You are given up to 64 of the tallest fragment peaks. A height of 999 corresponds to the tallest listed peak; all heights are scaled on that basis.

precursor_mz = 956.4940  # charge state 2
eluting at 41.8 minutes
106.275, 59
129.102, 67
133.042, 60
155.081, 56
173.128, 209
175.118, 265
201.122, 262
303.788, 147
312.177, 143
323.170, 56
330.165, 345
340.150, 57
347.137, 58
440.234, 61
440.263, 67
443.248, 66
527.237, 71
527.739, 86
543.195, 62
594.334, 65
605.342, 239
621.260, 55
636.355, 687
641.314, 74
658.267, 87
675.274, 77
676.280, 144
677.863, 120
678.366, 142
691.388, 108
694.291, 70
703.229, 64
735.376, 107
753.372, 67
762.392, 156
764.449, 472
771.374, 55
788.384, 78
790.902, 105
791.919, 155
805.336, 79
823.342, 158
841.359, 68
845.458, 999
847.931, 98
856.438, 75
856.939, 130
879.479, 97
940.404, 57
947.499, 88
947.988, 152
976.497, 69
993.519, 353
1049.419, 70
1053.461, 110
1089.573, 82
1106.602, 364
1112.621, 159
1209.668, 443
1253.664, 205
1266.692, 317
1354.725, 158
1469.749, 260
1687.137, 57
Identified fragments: y5 at 636.355 | y6 at 764.449 | y9 at 1106.602 | y8 at 993.519 | b3 at 330.165 | y1 at 175.118 | b2 at 201.122 | y12 at 1469.749 | a2 at 173.128 | y10 at 1253.664 | y11 at 1354.725 | y13 2+ at 791.919 | parent-NH3 2+ at 947.988 | y2 at 312.177 | y11 2+ isotope at 678.366 | y14 2+ isotope at 856.939 | y11 2+ at 677.863 | y12 2+ at 735.376 | y14-NH3 2+ at 847.931 | y7 at 879.479 | parent-H2O 2+ at 947.499 | y9-NH3 at 1089.573 | b7-H2O at 788.384 | y14 2+ at 856.438 | b6-H2O at 641.314 | y8-NH3 at 976.497 | b4 at 443.248 | y3 at 440.234
First choice: TVELDTFLNDKPVQHR, probability 0.99
Modifications: none
Share of listed intensity explained: 53%
Bonds covered: 13 of 15
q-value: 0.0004
Source protein: Gelsolin-like protein 1 isoform X1 (LOC116300252, A0A6P8IE70)
Position in protein: 114-129
Residues the ladder does not order: T1-V2, P12-V13

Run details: Sampled organism(s): Actinia fragacea. Experimental condition: extract: SDT buffer protein extract, trypsin digest. Protein digestion was performed with trypsin. Fragmentation was carried out by HCD, with Q Exactive HF as the instrument.